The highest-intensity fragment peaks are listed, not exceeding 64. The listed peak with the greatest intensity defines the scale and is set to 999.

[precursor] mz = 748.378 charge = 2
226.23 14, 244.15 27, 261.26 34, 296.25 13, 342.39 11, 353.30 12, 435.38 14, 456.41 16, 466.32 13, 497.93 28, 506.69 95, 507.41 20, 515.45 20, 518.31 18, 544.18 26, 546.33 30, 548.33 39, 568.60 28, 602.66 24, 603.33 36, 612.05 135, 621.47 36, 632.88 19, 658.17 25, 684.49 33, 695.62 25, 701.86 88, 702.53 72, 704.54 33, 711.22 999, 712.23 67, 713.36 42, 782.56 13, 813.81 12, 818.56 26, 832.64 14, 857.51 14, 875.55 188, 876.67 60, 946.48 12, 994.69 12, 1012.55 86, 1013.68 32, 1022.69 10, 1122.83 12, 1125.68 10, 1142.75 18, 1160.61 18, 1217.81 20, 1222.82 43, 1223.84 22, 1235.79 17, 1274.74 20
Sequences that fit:
1. [Carbamidomethyl]-ESPLHGTQNTINK: 40%
2. E[Carbamidomethyl]SPLHGTQNTINK: 35%
3. other: 25%
These differ only in where the modification sits.
Neutral mass: 1494.741 Da
Ion assignments (top candidate):
226.23 14 [?], 244.15 27 [y2-17], 261.26 34 [y2], 296.25 13 [?], 342.39 11 [?], 353.30 12 [?], 435.38 14 [?], 456.41 16 [?], 466.32 13 [b4-18], 497.93 28 [y9-18^2], 506.69 95 [y9^2], 507.41 20 [?], 515.45 20 [?], 518.31 18 [?], 544.18 26 [?], 546.33 30 [?], 548.33 39 [?], 568.60 28 [?], 602.66 24 [?], 603.33 36 [b5-18], 612.05 135 [y11^2], 621.47 36 [b5], 632.88 19 [?], 658.17 25 [?], 684.49 33 [?], 695.62 25 [?], 701.86 88 [?], 702.53 72 [?], 704.54 33 [?], 711.22 999 [?], 712.23 67 [?], 713.36 42 [?], 782.56 13 [?], 813.81 12 [?], 818.56 26 [y7], 832.64 14 [?], 857.51 14 [?], 875.55 188 [y8], 876.67 60 [y8 M+1], 946.48 12 [?], 994.69 12 [?], 1012.55 86 [y9], 1013.68 32 [y9 M+1], 1022.69 10 [?], 1122.83 12 [?], 1125.68 10 [?], 1142.75 18 [?], 1160.61 18 [?], 1217.81 20 [b11-18], 1222.82 43 [y11], 1223.84 22 [y11 M+1], 1235.79 17 [?], 1274.74 20 [?]

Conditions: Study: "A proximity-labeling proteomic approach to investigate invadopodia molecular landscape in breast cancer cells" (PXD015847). Organism: Homo sapiens. Digestion: trypsin. Source instrument: LTQ Orbitrap Velos. Expect fragment mass errors of up to 0.5 m/z.